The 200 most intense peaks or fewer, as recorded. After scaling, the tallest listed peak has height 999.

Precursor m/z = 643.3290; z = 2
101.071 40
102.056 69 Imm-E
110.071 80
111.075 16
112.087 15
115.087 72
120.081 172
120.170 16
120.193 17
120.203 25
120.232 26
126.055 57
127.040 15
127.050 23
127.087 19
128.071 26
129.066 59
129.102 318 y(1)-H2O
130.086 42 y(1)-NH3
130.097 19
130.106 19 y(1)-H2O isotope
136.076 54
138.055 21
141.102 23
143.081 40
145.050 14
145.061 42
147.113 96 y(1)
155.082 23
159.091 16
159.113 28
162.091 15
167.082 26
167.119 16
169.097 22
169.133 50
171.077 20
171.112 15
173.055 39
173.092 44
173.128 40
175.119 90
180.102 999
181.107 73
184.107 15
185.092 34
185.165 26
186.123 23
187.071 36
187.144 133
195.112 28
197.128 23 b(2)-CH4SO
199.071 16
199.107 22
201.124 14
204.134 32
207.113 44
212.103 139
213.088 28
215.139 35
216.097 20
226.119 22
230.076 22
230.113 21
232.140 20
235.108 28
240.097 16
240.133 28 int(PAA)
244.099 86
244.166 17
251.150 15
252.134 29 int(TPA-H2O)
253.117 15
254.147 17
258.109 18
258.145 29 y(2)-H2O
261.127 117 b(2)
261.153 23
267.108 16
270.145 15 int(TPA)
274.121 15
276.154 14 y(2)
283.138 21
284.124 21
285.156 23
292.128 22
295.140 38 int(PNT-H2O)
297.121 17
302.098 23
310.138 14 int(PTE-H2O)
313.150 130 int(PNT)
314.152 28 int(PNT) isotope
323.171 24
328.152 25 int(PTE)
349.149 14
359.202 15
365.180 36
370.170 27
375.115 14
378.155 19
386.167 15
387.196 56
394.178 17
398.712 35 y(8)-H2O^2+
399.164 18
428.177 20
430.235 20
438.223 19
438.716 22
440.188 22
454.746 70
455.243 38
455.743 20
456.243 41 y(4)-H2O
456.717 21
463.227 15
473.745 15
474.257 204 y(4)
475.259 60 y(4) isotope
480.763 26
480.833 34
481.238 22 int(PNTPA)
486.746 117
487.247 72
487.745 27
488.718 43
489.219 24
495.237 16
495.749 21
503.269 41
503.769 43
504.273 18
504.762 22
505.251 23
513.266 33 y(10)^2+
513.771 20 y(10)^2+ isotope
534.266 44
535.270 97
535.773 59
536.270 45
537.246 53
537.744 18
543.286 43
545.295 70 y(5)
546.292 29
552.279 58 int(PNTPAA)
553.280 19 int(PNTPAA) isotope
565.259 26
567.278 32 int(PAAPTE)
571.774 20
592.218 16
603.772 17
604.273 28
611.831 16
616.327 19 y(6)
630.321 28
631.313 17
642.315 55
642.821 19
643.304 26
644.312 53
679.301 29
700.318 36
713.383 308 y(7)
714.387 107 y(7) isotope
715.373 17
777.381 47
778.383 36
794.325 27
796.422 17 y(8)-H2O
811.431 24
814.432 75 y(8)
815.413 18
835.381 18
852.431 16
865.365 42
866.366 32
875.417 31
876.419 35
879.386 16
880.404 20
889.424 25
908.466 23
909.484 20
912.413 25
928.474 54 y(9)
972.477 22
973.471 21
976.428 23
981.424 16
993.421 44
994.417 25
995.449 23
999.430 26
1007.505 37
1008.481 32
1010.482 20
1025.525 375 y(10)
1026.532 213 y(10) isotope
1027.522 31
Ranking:
- IM(+15.99)PNTPAAPTEK (99%)
Formula: C55H92N14O19S; Theoretical neutral mass: 1284.6384 Da; Mass error: +3.9 ppm; Explained intensity: 31%; Protein match: Centrosome-associated zinc finger protein Cp190 (Cp190, Q24478); Precursor neutral mass: 1284.643 Da; Order not shown by the fragments: I1-M2, P9-T10

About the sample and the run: Organism: Drosophila melanogaster. Enzyme: trypsin. The spectra come from Q Exactive, and fragmentation was by HCD.